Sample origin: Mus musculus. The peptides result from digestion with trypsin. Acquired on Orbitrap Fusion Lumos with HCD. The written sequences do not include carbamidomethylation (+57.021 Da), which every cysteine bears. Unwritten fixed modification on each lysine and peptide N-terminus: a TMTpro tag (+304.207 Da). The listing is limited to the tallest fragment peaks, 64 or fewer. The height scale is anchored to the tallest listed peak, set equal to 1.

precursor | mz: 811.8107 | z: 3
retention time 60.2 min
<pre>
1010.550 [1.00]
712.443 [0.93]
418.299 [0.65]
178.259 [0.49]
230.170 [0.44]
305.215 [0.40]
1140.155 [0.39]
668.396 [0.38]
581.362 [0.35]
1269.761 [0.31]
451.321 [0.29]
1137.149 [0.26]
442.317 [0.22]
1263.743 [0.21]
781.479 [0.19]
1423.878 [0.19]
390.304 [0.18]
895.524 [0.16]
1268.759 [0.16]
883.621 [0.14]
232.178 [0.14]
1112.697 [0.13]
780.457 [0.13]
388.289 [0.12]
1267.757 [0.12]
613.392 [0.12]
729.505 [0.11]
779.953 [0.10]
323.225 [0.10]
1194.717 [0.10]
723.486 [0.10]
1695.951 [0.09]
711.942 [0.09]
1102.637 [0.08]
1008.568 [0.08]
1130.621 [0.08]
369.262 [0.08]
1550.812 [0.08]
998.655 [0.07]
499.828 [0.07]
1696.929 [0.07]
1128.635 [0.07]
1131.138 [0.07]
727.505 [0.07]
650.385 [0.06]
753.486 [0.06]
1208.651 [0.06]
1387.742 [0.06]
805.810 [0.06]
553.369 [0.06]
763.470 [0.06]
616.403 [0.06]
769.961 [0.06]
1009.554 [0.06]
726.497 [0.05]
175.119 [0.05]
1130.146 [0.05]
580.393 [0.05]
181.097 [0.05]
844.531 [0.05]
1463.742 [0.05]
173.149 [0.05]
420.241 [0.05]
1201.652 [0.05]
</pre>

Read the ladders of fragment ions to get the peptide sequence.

The precursor has m/z 811.8107 and charge 3+, which gives a neutral mass of 2432.410 Da.

y series, reading in from the C-terminus, initial value water plus a proton (19.018):
y1 451.321: +432.303 = K(+304.21)
y2 883.621: +432.300 = K(+304.21)
y3 998.655: +115.034 = D
y4 1112.697: +114.042 = N
y? 1423.878: +311.181 = unidentified residues
From the last y ion up to MH+: 1009.54 = unidentified residues

b-ion ladder, read starting at the N-terminus, from a single proton (1.007):
b1 418.299: +417.292 = L/I with the terminal +304.21
b2 581.362: +163.063 = Y
b3 668.396: +87.034 = S
b4 781.479: +113.083 = L/I
b5 895.524: +114.045 = N
b6 1010.550: +115.026 = D
b8 1208.651: +198.101 = a gap, perhaps P + T
b? 1550.812: +342.161 = a gap, perhaps R + W
Last b ion to whole peptide (MH+, less water): 864.59 = a mass that would fit K(+304.21) + K(+304.21)

Joining the ladders at b 1208.651 and y 1112.697: 113.08 = L/I

Reading, N- to C-terminus: LYSLND{198.101}LNDKK (unresolved stretches are given as masses). I and L are not distinguished.

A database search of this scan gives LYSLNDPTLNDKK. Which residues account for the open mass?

198.101: PT, 198.100 by calculation
The whole peptide comes to 2432.410 Da, against 2432.410 measured.

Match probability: 99%
Fragment matches:
ion	m/z
tag ion	305.22
a1	390.30
b1	418.30
y2²⁺	442.32
y1	451.32
y3²⁺	499.83
a2	553.37
b2	581.36
y5²⁺	613.39
b3-H2O	650.39
b3	668.40
y7²⁺	712.44
a4	753.49
b4-H2O	763.47
y8²⁺	769.96
b4	781.48
prec-H2O³⁺	805.81
y2	883.62
b5	895.52
y3	998.66
y12²⁺	1008.57
b6	1010.55
y4	1112.70
b8	1208.65
y7	1423.88
b11	1550.81